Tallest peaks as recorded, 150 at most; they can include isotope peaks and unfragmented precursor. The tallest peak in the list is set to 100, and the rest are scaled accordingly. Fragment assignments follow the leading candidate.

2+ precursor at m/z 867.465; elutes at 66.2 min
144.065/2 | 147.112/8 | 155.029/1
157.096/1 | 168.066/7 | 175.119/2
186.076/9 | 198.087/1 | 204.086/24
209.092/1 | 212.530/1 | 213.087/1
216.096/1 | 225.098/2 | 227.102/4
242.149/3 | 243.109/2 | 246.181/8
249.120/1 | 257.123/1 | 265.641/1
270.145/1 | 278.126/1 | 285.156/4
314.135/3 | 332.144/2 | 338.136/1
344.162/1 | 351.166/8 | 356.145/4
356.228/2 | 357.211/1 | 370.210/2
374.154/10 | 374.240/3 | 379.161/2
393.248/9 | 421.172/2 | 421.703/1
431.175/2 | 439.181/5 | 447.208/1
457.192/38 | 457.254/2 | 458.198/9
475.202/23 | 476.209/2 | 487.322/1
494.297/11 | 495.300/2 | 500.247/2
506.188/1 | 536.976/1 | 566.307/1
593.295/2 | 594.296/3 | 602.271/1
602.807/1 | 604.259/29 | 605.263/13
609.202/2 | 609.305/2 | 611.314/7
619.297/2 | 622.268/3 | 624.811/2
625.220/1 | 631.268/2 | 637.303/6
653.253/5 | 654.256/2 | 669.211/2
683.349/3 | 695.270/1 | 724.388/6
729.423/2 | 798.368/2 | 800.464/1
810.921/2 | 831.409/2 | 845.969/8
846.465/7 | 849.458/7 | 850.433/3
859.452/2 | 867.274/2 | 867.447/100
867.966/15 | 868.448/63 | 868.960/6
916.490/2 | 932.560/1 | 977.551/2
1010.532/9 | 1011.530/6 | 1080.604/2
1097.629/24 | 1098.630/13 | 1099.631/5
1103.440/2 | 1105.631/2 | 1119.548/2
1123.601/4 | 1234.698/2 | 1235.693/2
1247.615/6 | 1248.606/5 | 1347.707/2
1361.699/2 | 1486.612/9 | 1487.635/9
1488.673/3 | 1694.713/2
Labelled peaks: 147.11 y1 | 157.10 b1 | 246.18 y2 | 285.16 b2 | 356.23 y3-H2O | 357.21 y3-NH3 | 374.24 y3 | 487.32 y4 | 500.25 b4 | 609.31 a5 | 619.30 b5-H2O | 637.30 b5 | 729.42 y6 | 800.46 y7 | 1080.60 y10-NH3 | 1097.63 y10 | 1098.63 y10 M+1 | 1099.63 y10 M+2 | 1119.55 b10 | 1234.70 y11 | 1235.69 y11 M+1 | 1247.62 b11
Best hit: [Carbamyl]-LQQSHPLSANQIQVK [moderate, 80%]

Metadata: The sample material stems from Rattus norvegicus. Recorded for this sample: material: beta cell line (insulinoma cells); extract: anti-FLAG co-immunoprecipitate, on-bead tryptic digest. Peptides were produced with trypsin as the protease. Spectra were recorded on Q Exactive using HCD fragmentation.